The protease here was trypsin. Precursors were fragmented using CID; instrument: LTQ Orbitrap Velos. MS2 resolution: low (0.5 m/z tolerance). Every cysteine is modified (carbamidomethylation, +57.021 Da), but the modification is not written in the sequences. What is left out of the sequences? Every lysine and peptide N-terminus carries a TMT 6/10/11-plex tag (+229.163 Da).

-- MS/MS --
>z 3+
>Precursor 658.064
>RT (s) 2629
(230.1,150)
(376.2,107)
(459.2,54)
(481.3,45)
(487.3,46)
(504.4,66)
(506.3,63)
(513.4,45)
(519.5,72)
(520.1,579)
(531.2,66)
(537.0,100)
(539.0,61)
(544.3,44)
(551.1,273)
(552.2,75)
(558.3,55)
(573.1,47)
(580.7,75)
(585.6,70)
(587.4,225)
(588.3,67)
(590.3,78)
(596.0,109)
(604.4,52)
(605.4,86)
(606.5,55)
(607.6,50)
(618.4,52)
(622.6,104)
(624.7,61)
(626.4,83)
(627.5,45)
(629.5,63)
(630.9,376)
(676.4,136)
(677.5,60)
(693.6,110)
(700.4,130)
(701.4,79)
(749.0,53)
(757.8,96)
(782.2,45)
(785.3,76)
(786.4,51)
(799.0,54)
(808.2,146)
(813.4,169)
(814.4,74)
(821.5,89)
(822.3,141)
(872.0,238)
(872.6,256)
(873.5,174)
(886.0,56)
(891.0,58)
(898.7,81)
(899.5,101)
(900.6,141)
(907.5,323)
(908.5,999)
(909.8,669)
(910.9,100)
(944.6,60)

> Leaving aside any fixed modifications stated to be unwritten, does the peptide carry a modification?
No, none to report.

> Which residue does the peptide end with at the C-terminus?
K, that is, lysine.

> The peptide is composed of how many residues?
13 amino acid residues.

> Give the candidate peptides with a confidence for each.
  TQQLLMRPVATQK - 99%

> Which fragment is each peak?
* 376.2 = y1
* 504.4 = y2
* 605.4 = y3
* 676.4 = y4
* 872.6 = y6
* 693.6 = y10++
* 757.8 = y11++
* 821.5 = y12++
* 459.2 = b2
* 587.4 = b3
* 700.4 = b4
* 813.4 = b5
* 944.6 = b6
* 551.1 = b7++
* 799.0 = b12++
* 487.3 = y2-NH3
* 588.3 = b3 13C
* 677.5 = y4 13C
* 814.4 = b5 13C
* 873.5 = y6 13C

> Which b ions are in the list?
b2, b3, b4, b5, b6, b7 and b12.

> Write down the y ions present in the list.
y1, y2, y3, y4, y6, y10, y11 and y12.

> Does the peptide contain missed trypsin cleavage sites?
Zero missed sites.

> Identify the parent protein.
Uncharacterized protein (PCAL00307_LOCUS18264, A0A7S4A3Y9), residues 277 to 289; it is shared, with other genes numbering 1.